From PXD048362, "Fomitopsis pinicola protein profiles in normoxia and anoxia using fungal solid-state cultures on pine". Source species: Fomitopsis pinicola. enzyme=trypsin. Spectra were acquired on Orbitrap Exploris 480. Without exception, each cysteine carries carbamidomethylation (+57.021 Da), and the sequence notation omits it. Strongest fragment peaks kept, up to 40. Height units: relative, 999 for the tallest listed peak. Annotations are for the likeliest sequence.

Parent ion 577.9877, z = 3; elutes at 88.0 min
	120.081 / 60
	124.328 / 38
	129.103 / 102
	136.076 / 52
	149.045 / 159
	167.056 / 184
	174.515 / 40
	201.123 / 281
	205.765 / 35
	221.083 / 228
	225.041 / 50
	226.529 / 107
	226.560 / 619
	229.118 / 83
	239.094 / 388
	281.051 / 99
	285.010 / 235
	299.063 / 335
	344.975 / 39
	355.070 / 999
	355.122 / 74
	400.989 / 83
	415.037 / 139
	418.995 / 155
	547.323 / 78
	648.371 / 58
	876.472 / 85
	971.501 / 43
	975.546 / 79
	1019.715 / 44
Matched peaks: y5 at 547.323 | y6 at 648.371 | y8 at 876.472 | y9 at 975.546 | b2 at 229.118 | b9 at 971.501 | a2 at 201.123
First choice: DILDTAKVDLTSLATR, fairly confident, 90%
Formula: C74H130N20O27
Calculated mass: 1730.9414 Da
Precursor mass error: -0.1 ppm
Share of listed intensity explained: 14%
From protein: MICOS complex subunit MIC60 (FOMPIDRAFT_1023149, S8EEK0)
Residues: 342-357
Order taken from the database: D1-I2, L3-K7, S12-R16